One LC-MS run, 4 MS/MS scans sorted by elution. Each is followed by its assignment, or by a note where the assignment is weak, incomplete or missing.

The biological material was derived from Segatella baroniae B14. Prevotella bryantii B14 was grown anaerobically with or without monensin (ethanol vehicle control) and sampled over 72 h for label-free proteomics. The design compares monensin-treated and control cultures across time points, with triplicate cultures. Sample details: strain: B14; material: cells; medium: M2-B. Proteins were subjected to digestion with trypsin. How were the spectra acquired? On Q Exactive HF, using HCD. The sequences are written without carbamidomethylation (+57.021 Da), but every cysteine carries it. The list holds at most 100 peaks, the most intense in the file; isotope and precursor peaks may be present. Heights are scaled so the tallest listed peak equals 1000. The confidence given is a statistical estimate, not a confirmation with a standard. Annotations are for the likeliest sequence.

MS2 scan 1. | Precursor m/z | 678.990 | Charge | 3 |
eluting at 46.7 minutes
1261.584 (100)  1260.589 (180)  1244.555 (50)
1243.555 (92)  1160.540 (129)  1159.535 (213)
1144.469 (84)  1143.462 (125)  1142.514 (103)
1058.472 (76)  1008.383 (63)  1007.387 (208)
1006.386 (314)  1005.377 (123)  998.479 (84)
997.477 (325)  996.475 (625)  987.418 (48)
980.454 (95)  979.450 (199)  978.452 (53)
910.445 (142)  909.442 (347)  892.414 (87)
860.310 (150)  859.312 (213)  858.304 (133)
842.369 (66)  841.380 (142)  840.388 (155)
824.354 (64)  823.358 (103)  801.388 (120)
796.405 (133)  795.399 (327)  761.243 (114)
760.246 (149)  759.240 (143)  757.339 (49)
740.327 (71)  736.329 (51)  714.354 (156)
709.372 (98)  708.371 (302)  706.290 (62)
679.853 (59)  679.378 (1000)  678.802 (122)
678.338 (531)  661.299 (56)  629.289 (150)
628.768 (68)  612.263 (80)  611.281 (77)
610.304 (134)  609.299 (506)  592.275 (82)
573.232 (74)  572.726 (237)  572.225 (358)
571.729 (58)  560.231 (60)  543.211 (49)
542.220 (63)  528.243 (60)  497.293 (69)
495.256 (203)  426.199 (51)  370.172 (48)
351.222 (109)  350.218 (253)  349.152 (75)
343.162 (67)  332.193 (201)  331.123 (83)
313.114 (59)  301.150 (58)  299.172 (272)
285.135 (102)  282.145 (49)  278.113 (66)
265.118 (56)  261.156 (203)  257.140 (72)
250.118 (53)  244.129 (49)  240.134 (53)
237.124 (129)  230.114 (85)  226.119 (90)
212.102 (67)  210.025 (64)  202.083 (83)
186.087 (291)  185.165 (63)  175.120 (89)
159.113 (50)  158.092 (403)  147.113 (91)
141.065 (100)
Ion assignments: none made
Peptide call: unassigned

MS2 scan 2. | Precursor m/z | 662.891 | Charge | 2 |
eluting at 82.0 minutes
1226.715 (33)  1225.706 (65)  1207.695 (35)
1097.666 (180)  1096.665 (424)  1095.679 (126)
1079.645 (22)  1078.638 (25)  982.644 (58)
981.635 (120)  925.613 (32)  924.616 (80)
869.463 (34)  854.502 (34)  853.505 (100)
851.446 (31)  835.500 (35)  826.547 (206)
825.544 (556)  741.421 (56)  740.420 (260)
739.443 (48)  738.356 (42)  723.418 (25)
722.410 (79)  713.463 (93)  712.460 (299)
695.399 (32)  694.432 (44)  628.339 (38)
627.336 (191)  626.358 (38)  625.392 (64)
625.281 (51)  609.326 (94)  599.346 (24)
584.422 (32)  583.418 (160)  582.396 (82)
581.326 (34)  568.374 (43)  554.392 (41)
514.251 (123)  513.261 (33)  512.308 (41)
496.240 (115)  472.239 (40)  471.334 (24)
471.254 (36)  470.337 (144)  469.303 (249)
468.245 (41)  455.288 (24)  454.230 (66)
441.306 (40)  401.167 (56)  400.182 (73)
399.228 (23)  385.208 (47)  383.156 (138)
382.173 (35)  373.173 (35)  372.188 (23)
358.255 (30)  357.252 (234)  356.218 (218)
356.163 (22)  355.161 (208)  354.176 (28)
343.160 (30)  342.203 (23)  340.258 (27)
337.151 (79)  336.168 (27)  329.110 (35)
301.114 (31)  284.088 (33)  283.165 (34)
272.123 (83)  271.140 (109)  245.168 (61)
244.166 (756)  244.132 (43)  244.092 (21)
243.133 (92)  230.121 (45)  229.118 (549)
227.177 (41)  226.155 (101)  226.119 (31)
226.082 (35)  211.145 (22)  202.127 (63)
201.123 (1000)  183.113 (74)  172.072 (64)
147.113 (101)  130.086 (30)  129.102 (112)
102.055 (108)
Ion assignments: 147.11 [y1+ +K], 244.17 [y2+ +P], 357.25 [y3+ +L], 243.13 [b2+ +EL], 356.22 [b3+ +I], 471.25 [b4+ +D], 129.10 [y1-H2O+], 130.09 [y1-NH3+], 226.16 [y2-H2O+], 102.06 [a1+], 245.17 [y2+ isotope], 358.26 [y3+ isotope]
Peptide call: ELIDEILAALPK (35%) / something else (65%)
Probably mixed in: VENGVLEILLPK/2 at m/z 662.40, with 229.12 [b2+], 343.16 [b3+], 400.18 [b4+], 470.34 [y4+], 583.42 [y5+], 712.46 [y6+], 825.54 [y7+], 924.62 [y8+], 981.64 [y9+], 1095.68 [y10+]

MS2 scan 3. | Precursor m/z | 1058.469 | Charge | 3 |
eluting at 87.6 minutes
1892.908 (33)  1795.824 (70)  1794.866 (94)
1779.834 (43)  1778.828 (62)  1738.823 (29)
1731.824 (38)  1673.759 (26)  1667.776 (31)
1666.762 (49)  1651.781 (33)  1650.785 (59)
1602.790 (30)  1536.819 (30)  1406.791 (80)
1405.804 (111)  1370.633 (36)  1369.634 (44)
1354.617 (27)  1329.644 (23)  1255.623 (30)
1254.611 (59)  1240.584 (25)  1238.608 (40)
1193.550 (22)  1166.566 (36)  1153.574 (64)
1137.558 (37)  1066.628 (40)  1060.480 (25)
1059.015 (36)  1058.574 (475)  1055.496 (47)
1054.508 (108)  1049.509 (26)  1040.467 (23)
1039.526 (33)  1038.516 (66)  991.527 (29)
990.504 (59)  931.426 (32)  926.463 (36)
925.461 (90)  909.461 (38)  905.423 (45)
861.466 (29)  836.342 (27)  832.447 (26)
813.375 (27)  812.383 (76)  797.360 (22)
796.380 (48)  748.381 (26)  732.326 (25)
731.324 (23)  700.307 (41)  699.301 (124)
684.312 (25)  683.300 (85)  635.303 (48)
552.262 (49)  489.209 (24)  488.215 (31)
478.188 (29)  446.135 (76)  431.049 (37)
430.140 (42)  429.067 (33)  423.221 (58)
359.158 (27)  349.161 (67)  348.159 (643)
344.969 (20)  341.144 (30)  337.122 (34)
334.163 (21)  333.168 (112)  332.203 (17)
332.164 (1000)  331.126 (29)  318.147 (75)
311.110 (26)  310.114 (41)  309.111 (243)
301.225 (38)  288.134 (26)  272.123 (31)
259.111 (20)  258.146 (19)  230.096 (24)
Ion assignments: none made
Peptide call: unidentified

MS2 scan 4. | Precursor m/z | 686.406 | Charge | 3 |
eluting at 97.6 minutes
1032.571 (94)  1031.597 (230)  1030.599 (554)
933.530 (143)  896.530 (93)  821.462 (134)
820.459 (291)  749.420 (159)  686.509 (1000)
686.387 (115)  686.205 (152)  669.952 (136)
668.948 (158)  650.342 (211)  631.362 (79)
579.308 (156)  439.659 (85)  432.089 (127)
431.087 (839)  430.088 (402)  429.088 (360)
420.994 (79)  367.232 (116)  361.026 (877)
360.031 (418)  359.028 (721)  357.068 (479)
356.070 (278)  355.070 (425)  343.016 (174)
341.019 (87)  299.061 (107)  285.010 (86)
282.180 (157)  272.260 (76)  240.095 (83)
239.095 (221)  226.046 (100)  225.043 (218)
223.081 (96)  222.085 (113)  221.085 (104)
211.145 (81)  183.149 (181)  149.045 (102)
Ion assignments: 579.31 [y5+], 650.34 [y6+ +A], 749.42 [y7+ +V], 820.46 [y8+ +A], 933.53 [y9+ +I], 1030.60 [y10+ +P], 896.53 [b9-H2O+], 821.46 [y8+ isotope], 1031.60 [y10+ isotope]
Peptide call: FSVLTPVGLLPIAVAGFDIK (90%)
Theoretical neutral mass: 2056.1972 Da | Backbone bonds with an ion: 6 of 19